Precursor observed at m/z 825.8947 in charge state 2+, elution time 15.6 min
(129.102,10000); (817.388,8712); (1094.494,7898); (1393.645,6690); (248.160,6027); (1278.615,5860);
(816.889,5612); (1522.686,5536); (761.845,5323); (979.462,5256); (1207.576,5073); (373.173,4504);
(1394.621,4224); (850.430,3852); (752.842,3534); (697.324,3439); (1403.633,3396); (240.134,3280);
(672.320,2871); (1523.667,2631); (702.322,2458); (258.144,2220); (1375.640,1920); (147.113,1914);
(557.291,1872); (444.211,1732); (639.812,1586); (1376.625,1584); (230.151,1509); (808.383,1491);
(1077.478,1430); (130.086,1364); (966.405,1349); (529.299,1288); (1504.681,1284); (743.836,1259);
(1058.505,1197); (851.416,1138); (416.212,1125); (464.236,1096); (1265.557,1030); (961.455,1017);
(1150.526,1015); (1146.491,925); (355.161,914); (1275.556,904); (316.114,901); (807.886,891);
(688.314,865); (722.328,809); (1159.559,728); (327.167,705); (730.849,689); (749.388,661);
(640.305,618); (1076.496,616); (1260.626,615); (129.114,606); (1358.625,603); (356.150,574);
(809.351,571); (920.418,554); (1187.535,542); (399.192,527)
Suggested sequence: KEDALN(+0.98)ETRESETK
Posterior probability: 99%
Calculated mass: 1649.7744 Da
Precursor error: +0.3 ppm
From protein: Clusterin (CLU, P10909)
Location: 81-94
Species: Homo sapiens
Order taken from the database: S11-E12
Assigned peaks: y_1-H2O (129.10) | imm R (129.11) | y_1-NH3 (130.09) | y_1 (147.11) | a_2 (230.15) | b_2-H2O (240.13) | y_2 (248.16) | b_2 (258.14) | int. EDA (316.11) | b_3-H2O (355.16) | b_3-NH3 (356.15) | b_3 (373.17) | a_4 (416.21) | b_4 (444.21) | y_4 (464.24) | a_5 (529.30) | b_5 (557.29) | y_11^2 (639.81) | b_6 (672.32) | y_12-H2O^2 (688.31) | y_12^2 (697.32) | b_12^2 (702.32) | b_13-H2O^2 (743.84) | y_6 (749.39) | b_13^2 (752.84) | y_13^2 (761.85) | precursor-H2O^2 (816.89) | precursor-NH3^2 (817.39) | y_7 (850.43) | y_8-H2O (961.46) | y_8 (979.46) | b_9 (1058.51) | y_9-H2O (1076.50) | y_9-NH3 (1077.48) | y_9 (1094.49) | a_10 (1159.56) | b_10 (1187.54) | y_10 (1207.58) | y_11-H2O (1260.63) | y_11 (1278.62) | y_12-H2O (1375.64) | y_12-NH3 (1376.63) | y_12 (1393.65) | b_12 (1403.63) | b_13 (1504.68) | y_13 (1522.69)

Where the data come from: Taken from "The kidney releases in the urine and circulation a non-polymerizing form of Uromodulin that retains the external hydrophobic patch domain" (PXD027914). The sample material stems from Homo sapiens. The sample: material: urine; method: Orbitrap Exploris 480, FAIMS 3 compensation voltages, 180 min gradient. The protein sample was treated with trypsin for digestion. Precursor fragmentation: HCD.